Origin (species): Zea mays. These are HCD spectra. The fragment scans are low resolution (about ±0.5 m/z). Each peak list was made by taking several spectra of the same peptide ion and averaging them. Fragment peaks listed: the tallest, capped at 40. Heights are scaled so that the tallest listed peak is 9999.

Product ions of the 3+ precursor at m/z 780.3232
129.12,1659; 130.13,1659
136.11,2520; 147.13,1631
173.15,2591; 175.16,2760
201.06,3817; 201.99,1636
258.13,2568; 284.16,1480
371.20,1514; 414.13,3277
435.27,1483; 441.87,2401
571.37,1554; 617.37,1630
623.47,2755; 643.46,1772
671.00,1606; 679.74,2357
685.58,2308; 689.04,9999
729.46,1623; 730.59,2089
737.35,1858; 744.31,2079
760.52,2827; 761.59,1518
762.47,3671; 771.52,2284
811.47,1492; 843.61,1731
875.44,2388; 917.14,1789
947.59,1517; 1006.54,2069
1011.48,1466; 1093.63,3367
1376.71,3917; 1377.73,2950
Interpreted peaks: 173.15 (a2), 175.16 (y1), 201.06 (b2), 258.13 (b3), 435.27 (y3), 623.47 (y5), 689.04 (y12++), 760.52 (y6), 761.59 (y6 iso1), 762.47 (y13++), 875.44 (y7), 1006.54 (y8), 1093.63 (y9), 1376.71 (y12), 1377.73 (y12 iso1)
Putative peptide: AEGANEEDM[Oxidation]PGESMDHTSFIR
Confidence: near certain
Chemical formula: C94H143N27O39S2; Monoisotopic mass: 2337.9478 Da; Residues the ladder does not order: A1-E2, A4-D8, P10-E12, T17-S18, F19-I20